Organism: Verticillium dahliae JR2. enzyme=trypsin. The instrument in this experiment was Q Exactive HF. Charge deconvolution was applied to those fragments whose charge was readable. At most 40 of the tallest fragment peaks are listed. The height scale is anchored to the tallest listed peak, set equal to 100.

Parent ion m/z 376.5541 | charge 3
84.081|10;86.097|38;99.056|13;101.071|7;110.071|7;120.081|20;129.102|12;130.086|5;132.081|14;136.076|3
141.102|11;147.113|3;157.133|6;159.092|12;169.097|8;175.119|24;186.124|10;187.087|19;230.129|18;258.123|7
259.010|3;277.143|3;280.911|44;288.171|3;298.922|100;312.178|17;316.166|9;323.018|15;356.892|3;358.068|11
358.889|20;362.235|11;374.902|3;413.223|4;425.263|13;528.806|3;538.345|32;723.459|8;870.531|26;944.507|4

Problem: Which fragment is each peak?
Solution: y1+ +R = 175.119, y2+ +H = 312.178, y3+ +L = 425.263, y4+ +L = 538.345, y5+ +K[Carbamidomethyl] = 723.459, y5++ = 362.235, y6+ +F = 870.531, y7++ +W = 528.806, b2+ +AW = 258.123, a2+ = 230.129, Imm-L/I = 86.097, Imm-H = 110.071, Imm-F = 120.081, Imm-W = 159.092

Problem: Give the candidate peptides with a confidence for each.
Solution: AWFK[Carbamidomethyl]LLHR [90%]